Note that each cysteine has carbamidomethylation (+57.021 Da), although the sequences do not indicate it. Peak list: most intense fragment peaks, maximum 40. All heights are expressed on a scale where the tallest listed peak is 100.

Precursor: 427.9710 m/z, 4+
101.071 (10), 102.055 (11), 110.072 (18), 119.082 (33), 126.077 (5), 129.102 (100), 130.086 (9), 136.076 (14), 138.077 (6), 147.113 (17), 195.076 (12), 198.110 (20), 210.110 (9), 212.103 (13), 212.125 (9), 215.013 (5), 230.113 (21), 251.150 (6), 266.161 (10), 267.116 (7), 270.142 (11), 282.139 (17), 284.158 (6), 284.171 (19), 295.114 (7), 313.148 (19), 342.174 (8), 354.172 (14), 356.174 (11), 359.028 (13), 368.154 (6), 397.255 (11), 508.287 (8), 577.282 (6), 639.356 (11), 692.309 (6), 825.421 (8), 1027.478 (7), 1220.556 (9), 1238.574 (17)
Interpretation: TQIKPNSDGENQIHK
Estimated confidence: 99%
Chemical formula: C71H117N23O26
Precursor mass error: +0.5 ppm
Intensity explained: 54%
Backbone bonds with an ion: 8 of 14
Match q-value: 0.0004
From protein: Protein GrpE (grpE, Q59978)
Location: 145-159
Precursor neutral mass: 1707.855 Da
Residues the ladder does not order: T1-Q2, I3-K4, P5-N6, S7-D8, G9-E10, N11-Q12
Ion assignments:
101.071 10 Q immonium
102.055 11 E immonium
110.072 18 H immonium
119.082 33 ?
126.077 5 ?
129.102 100 y1-H2O
130.086 9 y1-NH3
136.076 14 ?
138.077 6 ?
147.113 17 y1
195.076 12 ?
198.110 20 ?
210.110 9 ?
212.103 13 b2-H2O
212.125 9 ?
215.013 5 ?
230.113 21 b2
251.150 6 ?
266.161 10 y2-H2O
267.116 7 ?
270.142 11 ?
282.139 17 ?
284.158 6 ?
284.171 19 y2
295.114 7 ?
313.148 19 ?
342.174 8 ?
354.172 14 ?
356.174 11 ?
359.028 13 ?
368.154 6 ?
397.255 11 y3
508.287 8 y4-NH3
577.282 6 ?
639.356 11 y5
692.309 6 ?
825.421 8 y7
1027.478 7 y9
1220.556 9 y11-H2O
1238.574 17 y11

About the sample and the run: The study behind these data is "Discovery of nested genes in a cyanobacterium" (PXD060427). Origin (species): Synechocystis sp. PCC 6803. The study combined ribosome profiling and deep proteomics to identify nested genes in the cyanobacterium Synechocystis sp. PCC 6803. FLAG-tagged proteins, including nested-gene products and their host-gene products, with sfGFP-FLAG as control, were expressed from a rhamnose-inducible plasmid and subjected to anti-FLAG co-immunoprecipitation in triplicate. Sample conditions: strain: PCC 6803; material: cells; genotype: wild type with plasmid pVZ322S expressing Chr1_116115-3xFLAG; treatment: bait: Chr1_116115-3xFLAG; time: 24 h after rhamnose induction; medium: CD medium (high-density cultivation); extract: anti-FLAG co-immunoprecipitation eluate. Digestion enzyme: trypsin. These spectra were measured on Q Exactive HF. Processing: isotope clusters collapsed and converted to charge 1; other peaks left as measured.